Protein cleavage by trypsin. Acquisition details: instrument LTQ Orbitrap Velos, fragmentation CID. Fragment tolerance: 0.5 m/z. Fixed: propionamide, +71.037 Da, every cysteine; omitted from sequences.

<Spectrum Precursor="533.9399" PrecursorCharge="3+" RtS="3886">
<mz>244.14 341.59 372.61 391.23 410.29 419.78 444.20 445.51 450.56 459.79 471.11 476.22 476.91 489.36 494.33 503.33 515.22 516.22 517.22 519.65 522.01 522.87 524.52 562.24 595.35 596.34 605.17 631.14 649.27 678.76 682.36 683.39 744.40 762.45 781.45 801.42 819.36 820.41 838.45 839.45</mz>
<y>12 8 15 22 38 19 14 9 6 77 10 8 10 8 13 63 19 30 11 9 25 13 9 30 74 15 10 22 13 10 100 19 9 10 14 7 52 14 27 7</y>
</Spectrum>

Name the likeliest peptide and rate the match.
1. M[Oxidation]TEAISLGVSGFFPK - 99%

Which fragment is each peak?
y2: 244.14
y3: 391.23
y5: 595.35
y6: 682.36
y6++: 341.59
y7: 781.45
y8: 838.45
y8++: 419.78
y9++: 476.22
y10++: 519.65
b5: 562.24
b6: 649.27
b7: 762.45
b8: 819.36
b8++: 410.29
b9++: 459.79
b10++: 503.33
b13++: 678.76
b7-H2O: 744.40
b8-H2O: 801.42
b10-H2O++: 494.33
y5 iso1: 596.34
y6 iso1: 683.39
b8 iso1: 820.41
y8 iso1: 839.45

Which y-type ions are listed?
y2, y3, y5, y6, y7, y8, y9 and y10.

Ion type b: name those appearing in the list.
b5, b6, b7, b8, b9, b10 and b13.

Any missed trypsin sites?
Missed cleavages: none.